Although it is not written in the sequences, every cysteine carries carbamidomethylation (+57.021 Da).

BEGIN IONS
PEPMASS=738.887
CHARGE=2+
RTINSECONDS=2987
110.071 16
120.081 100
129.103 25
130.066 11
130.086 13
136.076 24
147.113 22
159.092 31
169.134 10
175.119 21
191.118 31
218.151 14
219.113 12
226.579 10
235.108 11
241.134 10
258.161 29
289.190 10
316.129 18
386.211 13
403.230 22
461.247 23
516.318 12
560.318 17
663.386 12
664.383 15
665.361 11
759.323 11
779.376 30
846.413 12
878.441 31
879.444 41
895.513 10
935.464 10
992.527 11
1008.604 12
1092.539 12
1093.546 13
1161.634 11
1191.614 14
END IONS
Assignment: WVTEELAVVSESK
Chance of being right: 0.60
Observed mass: 1475.759 Da
Peak annotations: 129.103 = y1-H2O, 130.086 = y1-NH3, 147.113 = y1, 159.092 = W immonium, 258.161 = a2, 1191.614 = y11

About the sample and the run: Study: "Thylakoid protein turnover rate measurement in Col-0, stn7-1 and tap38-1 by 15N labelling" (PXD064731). In terms of species, the sample is from Arabidopsis thaliana. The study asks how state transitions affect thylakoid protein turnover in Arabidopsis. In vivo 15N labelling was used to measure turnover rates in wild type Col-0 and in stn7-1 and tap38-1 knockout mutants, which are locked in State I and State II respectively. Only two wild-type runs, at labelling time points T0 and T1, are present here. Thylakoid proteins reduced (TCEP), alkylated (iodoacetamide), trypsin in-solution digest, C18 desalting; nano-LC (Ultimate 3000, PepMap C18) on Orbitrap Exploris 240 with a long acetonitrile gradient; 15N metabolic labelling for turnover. Experimental condition: strain: Col-0; genotype: wild type; treatment: 15N metabolic labelling. Enzyme used for proteolysis: trypsin. The instrument was Orbitrap Exploris 240, and the fragmentation method was HCD.